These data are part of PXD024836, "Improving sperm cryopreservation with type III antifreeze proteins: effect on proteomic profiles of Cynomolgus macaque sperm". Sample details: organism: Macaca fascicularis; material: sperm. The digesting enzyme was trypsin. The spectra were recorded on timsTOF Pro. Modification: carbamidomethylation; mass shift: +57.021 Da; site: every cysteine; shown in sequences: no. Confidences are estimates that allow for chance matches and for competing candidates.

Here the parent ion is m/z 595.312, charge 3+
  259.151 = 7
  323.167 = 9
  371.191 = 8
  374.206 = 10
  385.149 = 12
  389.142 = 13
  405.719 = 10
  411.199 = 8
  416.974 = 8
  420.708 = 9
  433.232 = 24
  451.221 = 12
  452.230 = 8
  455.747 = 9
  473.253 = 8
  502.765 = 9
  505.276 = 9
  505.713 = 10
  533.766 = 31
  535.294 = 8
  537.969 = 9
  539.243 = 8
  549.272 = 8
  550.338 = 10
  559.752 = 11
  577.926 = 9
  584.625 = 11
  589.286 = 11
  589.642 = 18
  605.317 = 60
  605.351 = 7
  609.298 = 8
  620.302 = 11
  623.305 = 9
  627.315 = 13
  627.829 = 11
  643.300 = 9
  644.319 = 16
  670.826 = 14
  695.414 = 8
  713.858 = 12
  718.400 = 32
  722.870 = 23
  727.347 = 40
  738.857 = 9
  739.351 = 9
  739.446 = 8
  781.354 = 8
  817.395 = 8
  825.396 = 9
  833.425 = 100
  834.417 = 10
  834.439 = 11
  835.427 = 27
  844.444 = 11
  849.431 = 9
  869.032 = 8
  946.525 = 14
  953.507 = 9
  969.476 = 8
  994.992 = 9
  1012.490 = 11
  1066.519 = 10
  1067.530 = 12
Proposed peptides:
1. PNKPLQCLDITATGQK, probability 0.90
Mods: only the fixed ones; Chemical formula: C76H130N22O25S; Monoisotopic mass: 1782.9298 Da; Intensity explained: 43%; Cleavages seen: 5 of 15; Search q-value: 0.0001; Precursor neutral mass: 1782.914 Da
Matched peaks:
323.17 → b(3)-NH3+
389.14 → int(CLD)
411.20 → b(7)-NH3++
433.23 → y(4)+
533.77 → b(9)++
589.64 → parent-NH3+++
605.32 → y(6)+
713.86 → y(13)-H2O++
718.40 → y(7)+
722.87 → y(13)++
833.43 → y(8)+
835.43 → y(15)-NH3++
1066.52 → b(9)+
1067.53 → b(9)+ M+1